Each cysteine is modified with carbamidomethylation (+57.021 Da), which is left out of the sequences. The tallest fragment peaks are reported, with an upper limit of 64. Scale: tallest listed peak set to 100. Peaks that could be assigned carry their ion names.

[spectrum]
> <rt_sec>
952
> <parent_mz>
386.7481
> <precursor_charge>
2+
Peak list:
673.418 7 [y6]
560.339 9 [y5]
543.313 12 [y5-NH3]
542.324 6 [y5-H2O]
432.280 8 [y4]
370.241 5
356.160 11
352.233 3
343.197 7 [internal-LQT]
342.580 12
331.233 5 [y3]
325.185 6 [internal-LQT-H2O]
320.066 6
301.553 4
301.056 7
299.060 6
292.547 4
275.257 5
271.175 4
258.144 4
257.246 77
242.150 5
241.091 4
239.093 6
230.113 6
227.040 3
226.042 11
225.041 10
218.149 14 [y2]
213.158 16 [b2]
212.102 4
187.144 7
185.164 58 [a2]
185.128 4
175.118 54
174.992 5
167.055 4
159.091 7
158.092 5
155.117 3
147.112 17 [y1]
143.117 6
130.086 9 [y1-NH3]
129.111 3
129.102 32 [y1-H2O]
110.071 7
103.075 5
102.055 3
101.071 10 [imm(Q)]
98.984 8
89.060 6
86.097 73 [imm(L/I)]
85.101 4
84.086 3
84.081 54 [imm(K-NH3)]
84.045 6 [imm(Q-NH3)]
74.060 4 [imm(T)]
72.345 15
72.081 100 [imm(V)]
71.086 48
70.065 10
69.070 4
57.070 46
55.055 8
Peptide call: VLQTLAK
Confidence: 99%
Precursor mass error: -4.9 ppm
Share of listed intensity explained: 49%
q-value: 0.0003
Measured neutral mass: 771.482 Da

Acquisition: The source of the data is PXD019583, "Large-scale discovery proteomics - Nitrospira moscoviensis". This sample is of Nitrospira moscoviensis origin. Conditions of this sample: run type: fraction series; strain: M-1; genome: NZ_CP011801.1; material: cells; medium: NOB mineral salts medium with nitrite; setting: membrane bioreactor, steady state; extract: soluble protein fraction, high pH reversed-phase fractionated; fraction: high pH fraction 4. The enzyme used for digestion was trypsin. Acquired on Q Exactive.